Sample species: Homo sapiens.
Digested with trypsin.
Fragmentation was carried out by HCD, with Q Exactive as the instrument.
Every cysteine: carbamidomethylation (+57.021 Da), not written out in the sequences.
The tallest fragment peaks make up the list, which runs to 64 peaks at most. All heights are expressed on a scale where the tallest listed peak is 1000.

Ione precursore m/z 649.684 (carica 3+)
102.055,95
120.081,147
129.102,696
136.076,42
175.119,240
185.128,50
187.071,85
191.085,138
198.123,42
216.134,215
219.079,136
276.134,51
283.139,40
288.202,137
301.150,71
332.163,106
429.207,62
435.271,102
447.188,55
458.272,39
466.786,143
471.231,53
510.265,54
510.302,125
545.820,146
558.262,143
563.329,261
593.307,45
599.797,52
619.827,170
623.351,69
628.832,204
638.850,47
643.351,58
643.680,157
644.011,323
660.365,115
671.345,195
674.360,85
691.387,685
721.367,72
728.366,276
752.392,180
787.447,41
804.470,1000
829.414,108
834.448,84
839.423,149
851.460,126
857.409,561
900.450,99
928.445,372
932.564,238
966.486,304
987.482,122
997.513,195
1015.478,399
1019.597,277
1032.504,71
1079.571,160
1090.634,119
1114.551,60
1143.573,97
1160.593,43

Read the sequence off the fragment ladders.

Charge 3+ and m/z 649.684 put the neutral mass of the precursor at 1946.030 Da.

The y ions, taken from the C-terminus, build up from water plus a proton (19.018):
y1 175.119: +156.101 = R
y2 288.202: +113.083 = L/I
y3 435.271: +147.069 = F
y4 563.329: +128.058 = Q
y5 691.387: +128.058 = Q
y6 804.470: +113.083 = L/I
y7 932.564: +128.094 = K
y8 1019.597: +87.033 = S
y9 1090.634: +71.037 = A
Final y -> MH+: 856.40 = a gap, not read here

b ions, from the N-terminus, starting at a proton (1.007):
b 471.231: +470.224 = a gap, not read here
b 558.262: +87.031 = S
b 671.345: +113.083 = L/I
b 728.366: +57.021 = G
b 857.409: +129.043 = E
b 928.445: +71.036 = A
b 1015.478: +87.033 = S
b 1143.573: +128.095 = K

Result: {470.224}SLGEASKLQQFLR, incomplete where a mass is shown. L stands for leucine or isoleucine, which have the same mass.

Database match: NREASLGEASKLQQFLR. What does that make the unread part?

Gap 470.224 -> NREA (470.224)
Whole peptide: calculated 1946.033 Da, measured 1946.030.

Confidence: 0.99
Peak annotations: 102.055 (E immonium), 120.081 (F immonium), 175.119 (y1), 187.071 (internal GE), 198.123 (internal SK-H2O), 216.134 (internal SK), 276.134 (internal QF), 288.202 (y2), 429.207 (b8^2), 435.271 (y3), 458.272 (y7-NH3^2), 466.786 (y7^2), 471.231 (b4), 510.302 (y8^2), 545.820 (y9^2), 558.262 (b5), 563.329 (y4), 619.827 (b12-H2O^2), 628.832 (b12^2), 638.850 (y11^2), 643.351 (a6), 643.680 (prec-H2O^3), 644.011 (prec-NH3^3), 671.345 (b6), 674.360 (y5-NH3), 691.387 (y5), 728.366 (b7), 787.447 (y6-NH3), 804.470 (y6), 829.414 (a8), 857.409 (b8), 900.450 (a9), 928.445 (b9), 932.564 (y7), 987.482 (a10), 1015.478 (b10), 1019.597 (y8), 1090.634 (y9), 1143.573 (b11)